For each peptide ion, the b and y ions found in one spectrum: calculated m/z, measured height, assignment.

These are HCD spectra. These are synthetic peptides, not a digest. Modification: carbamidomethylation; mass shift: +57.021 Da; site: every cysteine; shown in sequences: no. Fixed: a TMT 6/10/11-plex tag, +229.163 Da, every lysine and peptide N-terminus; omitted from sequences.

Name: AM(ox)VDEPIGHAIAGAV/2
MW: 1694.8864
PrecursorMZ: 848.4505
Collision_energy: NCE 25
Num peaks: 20
301.207 1 b1
317.182 1 y4
430.266 2 y5
501.303 4 y6
598.303 40 b9^2
633.821 100 b10^2
638.362 4 y7
662.338 11 b4
690.363 94 b11^2
695.383 7 y8
725.882 79 b12^2
754.392 45 b13^2
789.911 80 b14^2
791.381 8 b5
905.520 4 y10
1001.518 8 b7
1034.563 3 y11
1058.539 5 b8
1195.598 4 b9
1266.635 2 b10

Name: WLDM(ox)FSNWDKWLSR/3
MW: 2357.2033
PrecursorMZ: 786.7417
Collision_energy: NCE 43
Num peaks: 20
175.119 55 y1
262.151 17 y2
375.235 14 y3
416.250 71 b1
459.790 100 y5^2
517.303 5 y6^2
529.334 28 b2
561.314 15 y4
610.343 5 y7^2
644.361 86 b3
667.364 10 y8^2
710.880 6 y9^2
784.415 8 y10^2
791.396 6 b4
918.572 14 y5
938.464 2 b5
1033.599 7 y6
1219.678 3 y7
1333.721 2 y8
1420.753 3 y9

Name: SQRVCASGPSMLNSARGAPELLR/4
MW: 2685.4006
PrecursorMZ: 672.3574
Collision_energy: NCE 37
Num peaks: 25
175.119 100 y1
401.287 22 y3
538.279 22 b8^2
627.382 33 y5
630.322 67 b10^2
644.663 11 b16^3
648.873 11 y12^2
687.349 22 b18^3
695.842 44 b11^2
714.393 11 y13^2
752.384 33 b12^2
755.441 44 y7
757.909 22 y14^2
762.714 78 b20^3
800.409 56 b21^3
806.435 33 y15^2
809.406 22 b13^2
834.946 33 y16^2
838.104 22 b22^3
878.462 44 y17^2
913.981 33 y18^2
993.996 11 y19^2
995.001 11 b17^2
1043.530 11 y20^2
1143.568 22 b20^2

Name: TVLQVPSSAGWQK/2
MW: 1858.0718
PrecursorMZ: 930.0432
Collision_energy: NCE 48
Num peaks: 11
331.218 100 b1
376.276 23 y1
430.286 77 b2
504.334 11 y2
543.370 46 b3
671.429 27 b4
690.414 3 y3
747.435 3 y4
770.497 2 b5
818.472 1 y5
1089.589 2 y8

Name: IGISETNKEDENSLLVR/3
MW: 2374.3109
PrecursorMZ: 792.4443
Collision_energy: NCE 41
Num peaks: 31
175.119 100 y1
274.187 13 y2
343.254 39 b1
387.271 10 y3
400.276 58 b2
500.355 9 y4
513.360 30 b3
587.388 10 y5
600.392 19 b4
651.395 8 b8^2
701.430 33 y6
715.916 7 b9^2
716.404 10 y10^2
729.434 19 b5
773.425 29 y11^2
823.949 9 y12^2
830.473 63 y7
837.951 11 b11^2
888.470 1 y13^2
894.973 14 b12^2
931.987 4 y14^2
938.489 10 b13^2
944.525 8 b7
945.500 19 y8
988.529 1 y15^2
995.031 3 b14^2
1017.039 5 y16^2
1074.543 9 y9
1101.107 4 b16^2
1545.852 1 b10
1875.970 1 b13

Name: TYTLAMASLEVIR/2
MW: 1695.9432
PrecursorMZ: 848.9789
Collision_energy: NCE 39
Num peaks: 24
175.119 90 y1
288.203 11 y2
331.218 74 b1
387.271 43 y3
494.281 39 b2
495.276 3 y9^2
516.314 7 y4
595.329 59 b3
629.398 7 y5
708.413 51 b4
716.430 13 y6
779.450 100 b5
787.467 22 y7
910.491 34 b6
918.508 29 y8
981.528 27 b7
989.545 44 y9
1068.560 22 b8
1102.629 25 y10
1181.644 3 b9
1203.677 27 y11
1310.686 13 b10
1366.740 21 y12
1522.839 5 b12

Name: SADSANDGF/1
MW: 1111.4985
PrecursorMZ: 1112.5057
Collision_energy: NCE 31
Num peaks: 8
317.202 13 b1
388.239 12 b2
503.266 73 b3
590.298 28 b4
661.335 23 b5
775.378 21 b6
890.405 100 b7
947.427 16 b8

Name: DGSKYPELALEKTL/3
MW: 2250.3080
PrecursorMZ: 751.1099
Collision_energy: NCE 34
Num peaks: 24
233.150 4 y2
345.197 47 b1
402.219 4 b2
423.758 28 b4^2
489.251 4 b3
505.290 65 b5^2
553.816 6 b6^2
590.407 34 y3
618.337 100 b7^2
674.879 63 b8^2
710.398 64 b9^2
719.450 35 y4
766.940 25 b10^2
831.461 24 b11^2
832.534 27 y5
846.509 7 b4
903.571 34 y6
954.066 24 y13^2
1009.572 12 b5
1016.655 20 y7
1235.667 4 b7
1242.751 31 y9
1348.751 4 b8
1419.788 5 b9

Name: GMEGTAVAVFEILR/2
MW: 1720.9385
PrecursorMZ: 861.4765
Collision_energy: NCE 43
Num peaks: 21
175.119 100 y1
287.192 55 b1
288.203 18 y2
401.287 43 y3
418.232 30 b2
530.330 7 y4
547.275 28 b3
604.296 13 b4
705.344 28 b5
776.381 73 b6
847.504 13 y7
875.449 39 b7
946.487 50 b8
1017.609 9 y9
1045.555 18 b9
1118.657 4 y10
1175.678 15 y11
1192.623 5 b10
1304.721 5 y12
1321.666 4 b11
1435.761 3 y13

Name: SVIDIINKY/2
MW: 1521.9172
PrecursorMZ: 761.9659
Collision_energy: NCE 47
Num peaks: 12
317.202 41 b1
416.271 28 b2
529.355 12 b3
539.339 9 y2
644.382 100 b4
653.382 10 y3
757.466 13 b5
766.466 6 y4
870.550 3 b6
879.550 3 y5
984.593 2 b7
994.577 2 y6

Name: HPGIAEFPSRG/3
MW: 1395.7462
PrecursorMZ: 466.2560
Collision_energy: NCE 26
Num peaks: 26
184.118 1 b1^2
208.616 10 y4^2
232.645 3 b2^2
261.155 56 b3^2
282.150 11 y5^2
317.697 44 b4^2
319.172 5 y3
353.216 42 b5^2
367.229 85 b1
382.190 2 y7^2
416.225 100 y4
417.737 55 b6^2
464.282 1 b2
491.271 12 b7^2
515.769 29 y10^2
521.303 55 b3
563.294 81 y5
634.387 28 b4
692.336 78 y6
705.424 12 b5
763.373 100 y7
834.467 21 b6
876.457 14 y8
933.479 14 y9
981.536 4 b7
1030.532 2 y10

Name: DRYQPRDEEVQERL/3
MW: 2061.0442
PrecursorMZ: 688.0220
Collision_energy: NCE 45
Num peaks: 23
132.102 20 y1
251.153 31 b2^2
288.203 85 y2
345.197 100 b1
396.714 24 b4^2
417.246 12 y3
445.240 11 b5^2
501.298 18 b2
523.291 31 b6^2
545.304 42 y4
580.804 49 b7^2
644.373 49 y5
645.325 59 b8^2
664.362 34 b3
709.847 61 b9^2
759.381 28 b10^2
773.415 47 y6
781.384 14 y12^2
792.420 15 b4
823.410 26 b11^2
887.932 35 b12^2
902.458 53 y7
1017.485 27 y8